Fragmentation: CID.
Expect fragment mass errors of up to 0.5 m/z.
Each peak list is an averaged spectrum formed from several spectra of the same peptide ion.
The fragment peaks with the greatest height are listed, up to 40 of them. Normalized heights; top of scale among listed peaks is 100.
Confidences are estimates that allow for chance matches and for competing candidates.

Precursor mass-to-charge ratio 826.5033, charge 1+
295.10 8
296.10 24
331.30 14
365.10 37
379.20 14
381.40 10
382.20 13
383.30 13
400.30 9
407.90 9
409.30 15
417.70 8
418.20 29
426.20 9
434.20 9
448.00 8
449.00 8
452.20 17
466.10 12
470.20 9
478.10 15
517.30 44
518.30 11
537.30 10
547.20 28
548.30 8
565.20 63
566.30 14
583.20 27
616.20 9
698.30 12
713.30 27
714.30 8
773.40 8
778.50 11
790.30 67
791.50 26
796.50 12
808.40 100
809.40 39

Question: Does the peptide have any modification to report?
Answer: Nope.

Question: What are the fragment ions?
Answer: 331.30 y3, 418.20 y4, 517.30 y5, 713.30 y7, 409.30 b4, 583.20 b6, 400.30 y4-H2O, 565.20 b6-H2O, 808.40 precursor-H2O, 518.30 y5+i, 566.30 b6-H2O+i, 714.30 y7+i

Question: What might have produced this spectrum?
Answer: IPVVSSPK [99%]

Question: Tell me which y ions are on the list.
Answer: y3, y4, y5 and y7.

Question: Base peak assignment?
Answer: The identity of the m/z 808.40 peak is precursor-H2O: the whole peptide after loss of water.

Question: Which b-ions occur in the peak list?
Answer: b4 and b6.